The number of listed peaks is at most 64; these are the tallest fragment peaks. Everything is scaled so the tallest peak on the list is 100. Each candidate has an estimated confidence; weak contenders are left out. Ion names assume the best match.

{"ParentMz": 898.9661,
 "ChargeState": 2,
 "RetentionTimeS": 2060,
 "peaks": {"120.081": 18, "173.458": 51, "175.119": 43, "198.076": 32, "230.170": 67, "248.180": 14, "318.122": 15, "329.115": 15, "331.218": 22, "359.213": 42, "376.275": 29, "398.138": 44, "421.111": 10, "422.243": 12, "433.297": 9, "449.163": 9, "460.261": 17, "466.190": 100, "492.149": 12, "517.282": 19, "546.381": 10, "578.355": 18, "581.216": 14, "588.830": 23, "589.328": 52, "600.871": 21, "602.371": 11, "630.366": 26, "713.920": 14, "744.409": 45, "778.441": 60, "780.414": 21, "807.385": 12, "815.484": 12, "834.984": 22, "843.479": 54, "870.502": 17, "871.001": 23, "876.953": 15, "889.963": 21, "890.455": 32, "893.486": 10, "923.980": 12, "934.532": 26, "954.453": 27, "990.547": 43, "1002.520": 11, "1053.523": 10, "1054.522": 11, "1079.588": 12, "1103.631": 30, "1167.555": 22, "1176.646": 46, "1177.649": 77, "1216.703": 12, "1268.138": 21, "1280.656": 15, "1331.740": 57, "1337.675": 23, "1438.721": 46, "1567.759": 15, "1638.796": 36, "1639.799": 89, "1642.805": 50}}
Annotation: 175.119 [y1]; 466.190 [y3]; 581.216 [y4]; 807.385 [y6]; 954.453 [y7]; 1053.523 [y8]; 1167.555 [y9]; 1280.656 [y10]; 1337.675 [y11]; 1438.721 [y12]; 359.213 [b1]; 460.261 [b2]; 517.282 [b3]; 630.366 [b4]; 744.409 [b5]; 843.479 [b6]; 990.547 [b7]; 1103.631 [b8]; 1216.703 [b9]; 1331.740 [b10]; 318.122 [y2-NH3]; 449.163 [y3-NH3]; 331.218 [a1]; 602.371 [a4]; 815.484 [a6]; 889.963 [parent-H2O^2+]; 890.455 [parent-NH3^2+]; 120.081 [Imm-F]; 230.170 [tag ion]; 1054.522 [y8 M+1]
Match: [TMT6plex]-ETGLNVFLLDMC[Carbamidomethyl]R (confidence 99%)
Formula: C75[13C]4H130N19[15N]O23S2; Theoretical neutral mass: 1795.9164 Da; Error: +0.7 ppm; Matched intensity: 48%; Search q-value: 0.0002; From protein: Mucosa-associated lymphoid tissue lymphoma translocation protein 1 (MALT1, Q9UDY8); Position in protein: 453-465; Organism: Homo sapiens

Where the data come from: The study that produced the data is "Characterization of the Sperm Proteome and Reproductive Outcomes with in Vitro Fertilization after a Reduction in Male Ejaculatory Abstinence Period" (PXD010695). Derived from Homo sapiens. The sample: material: sperm from semen; clinical group: normal. Digestion protease: trypsin. Mass spectrometer: Orbitrap Fusion. Fragmentation method: HCD.